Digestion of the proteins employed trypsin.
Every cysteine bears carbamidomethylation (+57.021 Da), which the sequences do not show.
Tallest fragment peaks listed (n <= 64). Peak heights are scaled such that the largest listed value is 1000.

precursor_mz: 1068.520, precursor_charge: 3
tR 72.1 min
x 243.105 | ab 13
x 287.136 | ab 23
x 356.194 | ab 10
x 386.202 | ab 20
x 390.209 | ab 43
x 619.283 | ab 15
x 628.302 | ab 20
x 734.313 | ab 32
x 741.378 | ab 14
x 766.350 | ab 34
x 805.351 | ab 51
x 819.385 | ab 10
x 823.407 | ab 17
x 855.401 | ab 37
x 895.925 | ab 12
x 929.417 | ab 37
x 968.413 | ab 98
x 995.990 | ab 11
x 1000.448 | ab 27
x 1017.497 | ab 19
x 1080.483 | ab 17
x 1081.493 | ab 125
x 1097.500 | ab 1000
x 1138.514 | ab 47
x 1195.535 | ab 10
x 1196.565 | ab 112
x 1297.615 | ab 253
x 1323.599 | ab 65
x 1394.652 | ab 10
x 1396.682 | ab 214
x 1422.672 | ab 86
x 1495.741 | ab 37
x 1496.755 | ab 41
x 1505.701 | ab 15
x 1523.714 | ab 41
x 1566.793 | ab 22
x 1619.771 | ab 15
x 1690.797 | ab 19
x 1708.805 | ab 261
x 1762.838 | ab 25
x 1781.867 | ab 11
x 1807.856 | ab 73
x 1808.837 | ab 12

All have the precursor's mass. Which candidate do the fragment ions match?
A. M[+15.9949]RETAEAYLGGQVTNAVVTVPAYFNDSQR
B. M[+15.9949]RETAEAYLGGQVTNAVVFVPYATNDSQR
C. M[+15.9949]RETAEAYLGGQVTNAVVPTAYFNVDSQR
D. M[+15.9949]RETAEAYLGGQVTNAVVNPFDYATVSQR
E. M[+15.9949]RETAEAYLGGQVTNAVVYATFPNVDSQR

A, which is M[+15.9949]RETAEAYLGGQVTNAVVTVPAYFNDSQR. Ion matches (b and y): 24 for A, 19 for B, 18 for C, 18 for D and 18 for E.

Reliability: confident, 99%
Peaks accounted for:
m/z 390.209: y3
m/z 619.283: y5
m/z 766.350: y6
m/z 929.417: y7
m/z 1000.448: y8
m/z 1097.500: y9
m/z 1196.565: y10
m/z 1297.615: y11
m/z 1396.682: y12
m/z 1495.741: y13
m/z 1566.793: y14
m/z 1781.867: y16
m/z 734.313: b6
m/z 805.351: b7
m/z 968.413: b8
m/z 1081.493: b9
m/z 1138.514: b10
m/z 1195.535: b11
m/z 1323.599: b12
m/z 1422.672: b13
m/z 1523.714: b14
m/z 819.385: b15^2+
m/z 1708.805: b16
m/z 1807.856: b17
m/z 1080.483: y9-17
m/z 1017.497: b9-64
m/z 1505.701: b14-18
m/z 1619.771: b15-18
m/z 1690.797: b16-18
m/z 895.925: b17-17^2+
m/z 995.990: b19-17^2+
m/z 287.136: int TNA
m/z 356.194: int LGGQ
m/z 386.202: int GQVT
m/z 1496.755: y13 isotope